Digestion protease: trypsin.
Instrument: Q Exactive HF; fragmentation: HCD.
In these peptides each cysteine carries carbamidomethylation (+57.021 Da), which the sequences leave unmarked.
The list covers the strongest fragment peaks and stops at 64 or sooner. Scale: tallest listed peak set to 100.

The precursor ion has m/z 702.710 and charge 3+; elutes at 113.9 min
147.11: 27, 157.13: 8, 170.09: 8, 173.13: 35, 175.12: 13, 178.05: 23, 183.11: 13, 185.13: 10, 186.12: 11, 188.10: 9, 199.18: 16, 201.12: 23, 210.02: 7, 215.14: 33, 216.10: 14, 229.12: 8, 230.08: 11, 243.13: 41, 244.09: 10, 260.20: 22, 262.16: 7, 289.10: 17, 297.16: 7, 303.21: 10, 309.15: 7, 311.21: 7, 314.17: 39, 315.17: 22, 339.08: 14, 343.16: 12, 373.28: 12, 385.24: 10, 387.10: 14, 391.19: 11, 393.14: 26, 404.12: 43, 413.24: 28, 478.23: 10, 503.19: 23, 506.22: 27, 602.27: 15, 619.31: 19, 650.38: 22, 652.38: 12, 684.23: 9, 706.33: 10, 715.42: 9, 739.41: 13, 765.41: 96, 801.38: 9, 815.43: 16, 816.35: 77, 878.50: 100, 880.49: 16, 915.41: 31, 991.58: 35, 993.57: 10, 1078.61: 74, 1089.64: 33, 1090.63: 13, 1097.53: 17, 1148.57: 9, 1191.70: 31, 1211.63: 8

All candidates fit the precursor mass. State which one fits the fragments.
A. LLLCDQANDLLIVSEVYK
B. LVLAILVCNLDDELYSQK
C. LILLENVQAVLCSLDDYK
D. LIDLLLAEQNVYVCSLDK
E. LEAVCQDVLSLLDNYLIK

E (LEAVCQDVLSLLDNYLIK).

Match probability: 99%
Fragment matches: 147.11 = y1+ +K, 260.20 = y2+ +I, 373.28 = y3+ +L, 650.38 = y5+ +NY, 765.41 = y6+ +D, 878.50 = y7+ +L, 991.58 = y8+ +L, 1078.61 = y9+ +S, 1191.70 = y10+ +L, 243.13 = b2+ +LE, 314.17 = b3+ +A, 413.24 = b4+ +V, 816.35 = b7+ +CQD, 915.41 = b8+ +V, 1097.53 = b10-H2O+, 215.14 = a2+, 385.24 = a4+, 173.13 = int LS-CO, 183.11 = int LS-H2O, 201.12 = int LS, 216.10 = int QD-CO, 229.12 = int LD, 230.08 = int DN, 244.09 = int QD, 289.10 = int CQ, 343.16 = int QDV, 391.19 = int NYL, 393.14 = int DNY, 404.12 = int CQD, 503.19 = int VCQD, 506.22 = int LDNY